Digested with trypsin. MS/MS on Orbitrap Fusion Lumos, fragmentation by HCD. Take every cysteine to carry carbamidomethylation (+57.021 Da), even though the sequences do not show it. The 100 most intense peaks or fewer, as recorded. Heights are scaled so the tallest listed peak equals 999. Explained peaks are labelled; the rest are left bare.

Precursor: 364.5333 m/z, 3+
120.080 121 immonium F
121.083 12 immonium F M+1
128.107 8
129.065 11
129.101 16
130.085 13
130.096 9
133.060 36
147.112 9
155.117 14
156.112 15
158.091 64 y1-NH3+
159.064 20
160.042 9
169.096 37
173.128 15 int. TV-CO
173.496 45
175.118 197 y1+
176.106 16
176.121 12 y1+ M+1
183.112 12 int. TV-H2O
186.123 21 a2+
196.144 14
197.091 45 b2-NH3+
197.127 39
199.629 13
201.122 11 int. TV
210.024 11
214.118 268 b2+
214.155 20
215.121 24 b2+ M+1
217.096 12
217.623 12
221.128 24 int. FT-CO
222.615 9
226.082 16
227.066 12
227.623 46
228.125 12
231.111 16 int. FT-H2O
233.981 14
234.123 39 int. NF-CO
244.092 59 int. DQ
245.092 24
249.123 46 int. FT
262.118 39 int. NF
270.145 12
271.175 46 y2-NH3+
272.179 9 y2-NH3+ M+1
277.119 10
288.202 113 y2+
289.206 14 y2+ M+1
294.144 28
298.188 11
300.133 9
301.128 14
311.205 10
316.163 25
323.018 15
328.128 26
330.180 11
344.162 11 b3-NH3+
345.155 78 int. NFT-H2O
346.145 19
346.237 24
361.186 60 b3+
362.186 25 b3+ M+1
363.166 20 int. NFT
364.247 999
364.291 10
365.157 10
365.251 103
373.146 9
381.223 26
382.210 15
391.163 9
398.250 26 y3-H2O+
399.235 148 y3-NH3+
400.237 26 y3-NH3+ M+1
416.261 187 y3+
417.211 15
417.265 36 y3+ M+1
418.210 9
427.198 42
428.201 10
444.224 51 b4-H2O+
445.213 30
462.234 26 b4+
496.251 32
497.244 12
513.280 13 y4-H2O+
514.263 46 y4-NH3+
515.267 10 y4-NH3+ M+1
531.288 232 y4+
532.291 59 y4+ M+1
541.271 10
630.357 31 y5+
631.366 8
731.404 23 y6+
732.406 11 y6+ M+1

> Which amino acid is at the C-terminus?
R, that is, arginine.

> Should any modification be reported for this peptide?
No, none.

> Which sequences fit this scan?
VNFTVDQIR [0.99]

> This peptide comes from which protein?
Elongation factor 2 (Eef2, P58252), residues 2 to 10.

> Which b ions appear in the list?
b2, b3 and b4.

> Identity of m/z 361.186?
What appears at m/z 361.186 is b3+, namely the first 3 residues (VNF), charge 1+.